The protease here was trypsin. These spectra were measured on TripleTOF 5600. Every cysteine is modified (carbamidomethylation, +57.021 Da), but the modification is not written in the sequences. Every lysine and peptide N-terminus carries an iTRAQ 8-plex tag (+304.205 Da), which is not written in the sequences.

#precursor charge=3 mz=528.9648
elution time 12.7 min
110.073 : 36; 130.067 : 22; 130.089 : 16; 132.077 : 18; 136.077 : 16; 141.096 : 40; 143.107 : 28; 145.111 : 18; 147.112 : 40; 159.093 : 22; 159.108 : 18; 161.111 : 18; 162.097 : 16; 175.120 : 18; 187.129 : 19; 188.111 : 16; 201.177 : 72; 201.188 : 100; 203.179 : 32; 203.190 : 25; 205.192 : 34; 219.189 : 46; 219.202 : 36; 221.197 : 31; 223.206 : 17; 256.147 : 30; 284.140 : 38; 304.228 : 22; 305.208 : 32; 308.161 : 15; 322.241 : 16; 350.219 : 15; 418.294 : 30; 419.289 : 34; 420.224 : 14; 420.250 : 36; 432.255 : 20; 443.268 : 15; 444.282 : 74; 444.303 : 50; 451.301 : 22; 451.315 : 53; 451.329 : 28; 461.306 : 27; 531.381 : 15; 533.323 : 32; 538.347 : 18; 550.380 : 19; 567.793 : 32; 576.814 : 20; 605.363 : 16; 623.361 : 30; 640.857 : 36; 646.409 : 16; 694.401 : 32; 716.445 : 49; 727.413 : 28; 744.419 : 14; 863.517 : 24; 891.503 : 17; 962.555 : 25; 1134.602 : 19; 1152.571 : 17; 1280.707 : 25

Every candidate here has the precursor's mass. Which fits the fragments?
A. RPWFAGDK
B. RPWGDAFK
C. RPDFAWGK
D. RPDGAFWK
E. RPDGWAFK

Option A.

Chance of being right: 90%
Fragment ions:
y1 +K 451.315
y3 +GD 623.361
y4 +A 694.401
b1 +R 461.306
b4 +PWF 891.503
b5 +A 962.555
b7 +GD 1134.602
b7(2+) 567.793
y3-H2O 605.363
b3-NH3 727.413
a3 716.445
a4 863.517
imm W 159.093
tag ion 305.208